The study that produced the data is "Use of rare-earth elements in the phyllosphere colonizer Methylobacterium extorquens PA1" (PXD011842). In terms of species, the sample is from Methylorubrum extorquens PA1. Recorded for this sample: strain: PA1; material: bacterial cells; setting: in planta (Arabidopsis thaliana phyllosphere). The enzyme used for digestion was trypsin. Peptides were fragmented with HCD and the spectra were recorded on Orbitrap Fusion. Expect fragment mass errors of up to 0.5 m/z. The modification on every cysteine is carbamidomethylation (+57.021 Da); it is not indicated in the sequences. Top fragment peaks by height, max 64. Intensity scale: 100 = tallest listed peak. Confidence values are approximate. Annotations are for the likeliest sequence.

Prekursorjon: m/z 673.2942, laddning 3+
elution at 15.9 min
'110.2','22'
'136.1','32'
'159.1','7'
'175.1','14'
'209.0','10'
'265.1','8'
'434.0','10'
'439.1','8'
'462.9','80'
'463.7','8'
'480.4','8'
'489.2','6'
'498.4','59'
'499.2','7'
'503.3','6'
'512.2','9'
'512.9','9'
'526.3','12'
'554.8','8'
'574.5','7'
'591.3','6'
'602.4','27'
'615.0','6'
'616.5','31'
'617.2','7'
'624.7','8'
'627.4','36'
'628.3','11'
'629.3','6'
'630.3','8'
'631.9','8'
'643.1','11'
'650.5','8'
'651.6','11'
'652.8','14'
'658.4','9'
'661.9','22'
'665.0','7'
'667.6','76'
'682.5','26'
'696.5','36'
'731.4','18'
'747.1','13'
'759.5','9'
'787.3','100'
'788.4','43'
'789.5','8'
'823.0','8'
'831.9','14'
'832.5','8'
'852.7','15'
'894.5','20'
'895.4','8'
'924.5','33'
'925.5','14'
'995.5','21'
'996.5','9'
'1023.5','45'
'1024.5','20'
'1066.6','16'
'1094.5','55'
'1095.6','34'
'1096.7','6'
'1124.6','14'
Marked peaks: 175.1 y(1) +R | 526.3 y(4) +STY | 627.4 y(5) +T | 787.3 y(6) +C | 924.5 y(7) +H | 462.9 y(7)²⁺ | 995.5 y(8) +A | 498.4 y(8)²⁺ | 1124.6 y(9) +E | 759.5 y(12)²⁺ +ETY | 852.7 y(14)²⁺ +GE | 159.1 b(2) +AS | 630.3 b(6) | 731.4 b(7) +T | 894.5 b(8) +Y | 1023.5 b(9) +E | 512.2 b(9)²⁺ | 1094.5 b(10) +A | 616.5 b(11)²⁺ +H | 696.5 b(12)²⁺ +C | 747.1 b(13)²⁺ +T | 489.2 y(8)-H2O²⁺ | 503.3 b(9)-H2O²⁺ | 831.9 b(15)-H2O²⁺ | 667.6 precursor-H2O³⁺ | 110.2 H immonium | 136.1 Y immonium | 628.3 y(5) M+1 | 788.4 y(6) M+1 | 895.4 b(8) M+1 | 925.5 y(7) M+1 | 996.5 y(8) M+1 | 1024.5 b(9) M+1 | 1095.6 b(10) M+1
Rank 1: ASRGEETYEAHCTSTYR
Confidence in the match: 0.99
Modified residues: only the fixed ones | Molecular formula: C82H124N26O32S | Monoisotopic mass: 2016.8596 Da | Precursor mass error: +0.6 ppm | Share of listed intensity explained: 75% | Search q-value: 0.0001 | Precursor neutral mass: 2016.861 Da | Stretches of unproven order: A1-S2, G4-E5, S14-Y16